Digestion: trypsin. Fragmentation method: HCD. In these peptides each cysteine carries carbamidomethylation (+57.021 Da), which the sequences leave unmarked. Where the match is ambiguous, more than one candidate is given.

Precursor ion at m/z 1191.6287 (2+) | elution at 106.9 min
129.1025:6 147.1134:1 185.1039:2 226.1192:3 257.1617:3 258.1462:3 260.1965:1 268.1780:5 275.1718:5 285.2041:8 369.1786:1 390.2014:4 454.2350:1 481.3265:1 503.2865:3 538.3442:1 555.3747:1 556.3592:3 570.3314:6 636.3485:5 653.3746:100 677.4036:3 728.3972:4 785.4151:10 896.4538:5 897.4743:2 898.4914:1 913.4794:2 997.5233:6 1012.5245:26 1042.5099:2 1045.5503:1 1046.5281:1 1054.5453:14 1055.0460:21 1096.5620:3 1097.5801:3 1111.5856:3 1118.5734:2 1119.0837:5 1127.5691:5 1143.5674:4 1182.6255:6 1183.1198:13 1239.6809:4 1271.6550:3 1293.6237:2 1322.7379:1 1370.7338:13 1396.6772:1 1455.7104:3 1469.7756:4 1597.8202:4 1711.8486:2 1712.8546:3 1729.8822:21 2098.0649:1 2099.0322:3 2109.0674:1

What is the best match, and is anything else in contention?
KRPVGDPFDVKTEQGPQIDQK, probability 0.99

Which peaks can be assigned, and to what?
147.1134: y1 +K | 275.1718: y2 +Q | 390.2014: y3 +D | 503.2865: y4 +I | 728.3972: y6 +PQ | 785.4151: y7 +G | 913.4794: y8 +Q | 1042.5099: y9 +E | 1143.5674: y10 +T | 1271.6550: y11 +K | 1370.7338: y12 +V | 1729.8822: y15 +PFD | 2098.0649: y19 | 1127.5691: y20^2 +R | 285.2041: b2 +KR | 481.3265: b4 +PV | 538.3442: b5 +G | 653.3746: b6 +D | 1012.5245: b9 +PFD | 1111.5856: b10 +V | 1239.6809: b11 +K | 1469.7756: b13 +TE | 1597.8202: b14 +Q | 1054.5453: b19^2 | 1118.5734: b20^2 +Q | 129.1025: y1-H2O | 257.1617: y2-H2O | 258.1462: y2-NH3 | 896.4538: y8-NH3 | 1711.8486: y15-H2O | 1712.8546: y15-NH3 | 268.1780: b2-NH3 | 636.3485: b6-NH3 | 1322.7379: b12-H2O | 1045.5503: b19-H2O^2 | 1182.6255: precursor-H2O^2 | 1183.1198: precursor-NH3^2 | 226.1192: internal PQ | 369.1786: internal PVGD | 1055.0460: b19^2 13C | 1119.0837: b20^2 13C

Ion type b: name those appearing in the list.
b2, b4, b5, b6, b9, b10, b11, b13, b14, b19 and b20.

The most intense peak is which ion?
m/z 653.3746 corresponds to b6, i.e. the first 6 residues (KRPVGD), charge 1+.

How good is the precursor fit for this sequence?
Taking 1191.6242 as the calculated m/z, the error equals +3.7 ppm.

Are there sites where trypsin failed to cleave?
The count is 2, after K1 and K11.